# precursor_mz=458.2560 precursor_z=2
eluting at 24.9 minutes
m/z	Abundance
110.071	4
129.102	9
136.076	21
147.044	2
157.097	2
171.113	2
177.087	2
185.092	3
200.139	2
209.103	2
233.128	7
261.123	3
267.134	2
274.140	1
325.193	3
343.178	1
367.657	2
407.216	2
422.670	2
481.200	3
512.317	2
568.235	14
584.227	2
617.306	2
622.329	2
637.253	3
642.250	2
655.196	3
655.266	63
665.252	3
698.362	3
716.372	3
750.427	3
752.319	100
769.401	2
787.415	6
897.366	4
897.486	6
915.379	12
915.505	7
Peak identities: [(110.071, "immonium H"), (200.139, "b(2)+"), (267.134, "y(2)+"), (325.193, "b(7)++"), (512.317, "b(6)+"), (617.306, "y(6)+"), (698.362, "y(7)-H2O+"), (716.372, "y(7)+"), (750.427, "b(8)+"), (769.401, "y(8)-H2O+"), (787.415, "y(8)+"), (915.505, "p+")]
Best match: KAVAAAHTF, probable
Mods: none | Formula: C42H66N12O11 | Calculated monoisotopic mass: 914.4974 Da | Precursor error: +0.1 ppm | Share of listed intensity explained: 12% | Organism: Homo sapiens | Measured neutral mass: 914.497 Da | Residues whose order the peaks leave open: none

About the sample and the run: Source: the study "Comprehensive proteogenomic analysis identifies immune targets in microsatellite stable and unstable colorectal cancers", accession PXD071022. Sample source (organism): Homo sapiens. Recorded for this sample: material: primary tumor tissue (colon); clinical group: colorectal adenocarcinoma; extract: HLA class I peptides (W6/32 immunoprecipitation). Was there a digestion step? No, the peptides were measured without protease treatment. The measurements were made on Orbitrap Ascend.